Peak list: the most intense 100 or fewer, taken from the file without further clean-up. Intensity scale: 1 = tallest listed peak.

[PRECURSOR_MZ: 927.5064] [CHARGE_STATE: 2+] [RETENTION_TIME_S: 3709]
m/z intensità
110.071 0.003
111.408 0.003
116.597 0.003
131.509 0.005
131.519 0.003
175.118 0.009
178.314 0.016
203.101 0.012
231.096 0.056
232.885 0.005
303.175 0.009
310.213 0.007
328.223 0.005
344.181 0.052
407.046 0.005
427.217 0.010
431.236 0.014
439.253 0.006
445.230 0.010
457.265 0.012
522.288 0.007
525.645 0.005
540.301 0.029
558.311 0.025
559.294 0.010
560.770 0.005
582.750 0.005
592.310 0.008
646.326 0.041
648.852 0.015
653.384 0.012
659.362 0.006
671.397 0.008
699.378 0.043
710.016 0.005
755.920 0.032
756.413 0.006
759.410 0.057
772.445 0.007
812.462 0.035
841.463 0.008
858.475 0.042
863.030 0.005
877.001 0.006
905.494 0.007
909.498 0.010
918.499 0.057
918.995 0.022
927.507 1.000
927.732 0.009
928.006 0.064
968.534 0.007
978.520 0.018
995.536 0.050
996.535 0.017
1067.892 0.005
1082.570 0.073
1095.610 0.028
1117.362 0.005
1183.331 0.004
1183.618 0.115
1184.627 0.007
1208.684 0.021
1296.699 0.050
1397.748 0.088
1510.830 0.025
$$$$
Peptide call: TEIITLTSHVLSQQQR
Confidence: 99%
Mods: none | Formula: C79H136N24O27 | Monoisotopic mass: 1853.0007 Da | Explained intensity: 93% | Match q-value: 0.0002 | Observed mass: 1852.998 Da | Order not shown by the fragments: T1-E2
Fragment annotation: y1 175.118 | y2 303.175 | y3 431.236 | y4 559.294 | y5 646.326 | y6 759.410 | y7 858.475 | y8 995.536 | y9 1082.570 | y10 1183.618 | y10^2 592.310 | y11 1296.699 | y11^2 648.852 | y12 1397.748 | y12^2 699.378 | y13 1510.830 | y13^2 755.920 | y14^2 812.462 | b2 231.096 | b3 344.181 | b4 457.265 | b5 558.311 | b6 671.397 | b7 772.445 | b10 1095.610 | b11 1208.684 | b4-18 439.253 | b5-18 540.301 | b6-18 653.384 | b8-18 841.463 | b9-18 978.520 | a2 203.101 | precursor-18^2 918.499 | precursor^2 927.507 | int. IIT-18 310.213 | int. IIT 328.223 | immonium H 110.071 | precursor-18^2+i 918.995 | precursor^2+i 928.006 | y8+i 996.535 | y10+i 1184.627

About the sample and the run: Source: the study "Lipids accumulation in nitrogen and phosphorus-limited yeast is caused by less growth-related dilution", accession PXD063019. Species in the dataset: Yarrowia lipolytica and Rhodotorula toruloides. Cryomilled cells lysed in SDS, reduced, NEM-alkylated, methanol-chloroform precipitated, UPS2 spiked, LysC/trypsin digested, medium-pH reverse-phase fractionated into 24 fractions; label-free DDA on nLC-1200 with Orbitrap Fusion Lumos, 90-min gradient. Recorded for this sample: strain: IFO0880; material: cells; method: label-free data-dependent acquisition, Orbitrap Fusion Lumos. The proteins had been digested by trypsin. Fragmentation was done with HCD.